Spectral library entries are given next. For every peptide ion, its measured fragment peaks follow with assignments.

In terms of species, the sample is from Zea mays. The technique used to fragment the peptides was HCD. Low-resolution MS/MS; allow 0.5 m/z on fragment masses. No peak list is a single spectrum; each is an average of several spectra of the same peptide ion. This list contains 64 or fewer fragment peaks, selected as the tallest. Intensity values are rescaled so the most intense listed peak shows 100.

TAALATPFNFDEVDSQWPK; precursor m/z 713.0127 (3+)
145.08,32 = a2
159.07,19 = immonium W
185.15,19
187.16,13
211.09,10
216.10,9 = a3
234.10,16
244.08,100 = y2 or b3
286.09,7
315.10,10
331.13,12
342.15,20
357.16,17 = b4
359.09,24
385.09,6
392.11,8
397.21,7
413.15,13 = y3-NH3
440.26,8
493.18,15
506.19,10
558.23,10 = y4
562.28,13
607.26,5
616.33,27
617.35,26
621.26,20
627.29,8 = y5-H2O
645.28,25 = y5
646.29,12 = y5 iso1
733.34,7
750.29,9
760.33,56 = y6
761.31,26 = y6 iso1
801.43,32
805.09,17 = y13^2
859.40,29 = y7
860.36,16 = y7 iso1
928.53,19
989.41,13
1103.43,27 = y9
1104.42,16 = y9 iso1
1163.55,17
1164.60,14
1251.59,8
1364.64,8 = y11
ID confidence: 99%

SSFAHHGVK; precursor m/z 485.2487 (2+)
247.15,5
275.17,30
302.35,4
321.05,2
322.15,18 = b3
324.88,23 = y6^2
328.23,15
332.25,5
365.19,4
389.44,19
396.21,3
398.39,77 = y7^2
424.39,5
431.30,15
433.41,4
440.33,94 = y4
442.29,15
457.24,2
465.32,10
467.43,9
493.32,11
494.31,4
512.32,7 = b5-H2O
530.32,20 = b5
531.35,4 = b5 iso1
542.37,25
543.40,6
559.44,8 = y5-H2O
577.42,69 = y5
578.40,19 = y5 iso1
614.44,3
621.43,12
622.41,4
630.48,11 = y6-H2O
631.42,8
639.46,11
648.46,100 = y6
649.43,54 = y6 iso1
650.38,9
667.40,16 = b6
668.44,5 = b6 iso1
696.49,5 = a7
706.41,10 = b7-H2O
724.43,29 = b7
736.45,9
777.53,14 = y7-H2O
795.50,86 = y7
796.49,31 = y7 iso1
805.47,7 = b8-H2O
823.49,26 = b8
841.52,4
ID confidence: 99%

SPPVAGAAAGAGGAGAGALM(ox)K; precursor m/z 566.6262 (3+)
141.10,16
157.10,48 = a2
169.10,16
186.05,37
197.09,18
207.18,8
212.12,13
215.09,22
221.08,17
268.16,10 = y5^2
326.18,31 = b8^2
454.28,55 = b12^2
467.21,9
472.30,11
509.24,17 = b6
536.25,23
575.25,10
581.16,16
599.30,57
600.32,22
606.31,30 = y6
620.28,21
633.33,12 = b8-H2O
635.32,9
651.28,66 = b8
663.31,100 = y7
670.34,21
678.27,27
689.29,19
722.38,22 = b9
761.34,21 = b10-H2O
779.35,81 = b10
780.34,33 = b10 iso1
784.35,31
785.36,14
790.29,9
791.36,29 = y9
825.36,25
826.38,11
848.36,57 = y10
849.29,27 = y10 iso1
888.41,24
889.42,14
912.38,43
913.38,21
964.48,26 = b13
976.45,13 = y12
ID confidence: 98%